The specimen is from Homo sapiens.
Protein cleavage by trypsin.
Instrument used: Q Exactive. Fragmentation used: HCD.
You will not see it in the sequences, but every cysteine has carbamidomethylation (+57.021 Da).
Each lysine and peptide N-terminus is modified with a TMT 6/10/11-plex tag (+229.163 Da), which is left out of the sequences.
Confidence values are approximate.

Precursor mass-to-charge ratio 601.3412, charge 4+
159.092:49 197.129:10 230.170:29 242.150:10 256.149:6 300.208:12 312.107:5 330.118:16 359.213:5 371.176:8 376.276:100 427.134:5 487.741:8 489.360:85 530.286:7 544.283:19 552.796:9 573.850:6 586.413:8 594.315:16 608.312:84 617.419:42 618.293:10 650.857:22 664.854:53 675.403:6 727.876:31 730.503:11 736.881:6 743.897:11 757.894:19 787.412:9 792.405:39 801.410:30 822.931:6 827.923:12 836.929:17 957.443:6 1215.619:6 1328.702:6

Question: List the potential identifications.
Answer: ESGDREALQLWSALQLK - very high

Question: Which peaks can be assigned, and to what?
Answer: 159.092 [immonium W], 230.170 [whole tag], 242.150 [LQ internal], 359.213 [b_1+], 376.276 [y_1+], 487.741 [b_7++], 489.360 [y_2+], 544.283 [b_8++], 608.312 [b_9++], 617.419 [y_3+], 618.293 [b_4+], 664.854 [b_10++], 730.503 [y_4+], 757.894 [b_11++], 792.405 [b_12-H2O++], 801.410 [b_12++], 827.923 [b_13-H2O++], 836.929 [b_13++], 957.443 [b_7-NH3+], 1215.619 [b_9+], 1328.702 [b_10+]

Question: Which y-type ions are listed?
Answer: y1, y2, y3 and y4.

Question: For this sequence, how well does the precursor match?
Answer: By calculation the m/z is 601.3416, which means an error of -0.6 ppm.

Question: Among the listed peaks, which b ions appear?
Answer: b1, b4, b7, b8, b9, b10, b11, b12 and b13.